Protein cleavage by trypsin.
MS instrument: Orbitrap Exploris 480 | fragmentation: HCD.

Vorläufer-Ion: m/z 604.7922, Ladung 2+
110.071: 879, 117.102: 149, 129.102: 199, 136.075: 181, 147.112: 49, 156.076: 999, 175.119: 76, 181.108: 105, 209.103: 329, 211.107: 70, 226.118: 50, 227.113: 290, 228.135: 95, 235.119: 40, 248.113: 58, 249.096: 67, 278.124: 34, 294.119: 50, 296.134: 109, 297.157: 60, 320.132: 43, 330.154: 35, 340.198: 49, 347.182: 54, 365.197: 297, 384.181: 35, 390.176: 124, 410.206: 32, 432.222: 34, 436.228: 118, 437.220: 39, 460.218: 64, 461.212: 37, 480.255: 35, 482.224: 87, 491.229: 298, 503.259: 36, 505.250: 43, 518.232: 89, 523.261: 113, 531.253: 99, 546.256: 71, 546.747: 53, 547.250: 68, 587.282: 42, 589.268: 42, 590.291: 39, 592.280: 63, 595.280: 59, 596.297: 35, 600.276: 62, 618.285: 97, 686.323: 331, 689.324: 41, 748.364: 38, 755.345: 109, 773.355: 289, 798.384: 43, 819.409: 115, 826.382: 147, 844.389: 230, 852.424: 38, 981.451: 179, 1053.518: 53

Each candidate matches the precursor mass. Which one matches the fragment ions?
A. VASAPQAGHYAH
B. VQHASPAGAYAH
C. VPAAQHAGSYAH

B, sequence VQHASPAGAYAH.

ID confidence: 0.99
Annotated peaks: {"110.071": "H immonium", "136.075": "Y immonium", "156.076": "y1+", "209.103": "y2-H2O+", "211.107": "b2-NH3+", "226.118": "internal PAG", "227.113": "y2+", "228.135": "b2+", "278.124": "internal HAS-H2O", "296.134": "internal HAS", "297.157": "internal PAGA", "347.182": "b3-H2O+", "390.176": "y3+", "410.206": "b9++", "436.228": "b4+", "460.218": "internal PAGAY", "461.212": "y4+", "482.224": "y10-H2O++", "491.229": "y10++", "505.250": "b5-H2O+", "518.232": "y5+", "523.261": "b5+", "531.253": "internal PAGAYA", "546.256": "y11-H2O++", "546.747": "y11-NH3++", "547.250": "y11-NH3++ iso1", "589.268": "y6+", "686.323": "y7+", "748.364": "b8+", "755.345": "y8-H2O+", "773.355": "y8+", "819.409": "b9+", "826.382": "y9-H2O+", "844.389": "y9+", "981.451": "y10+"}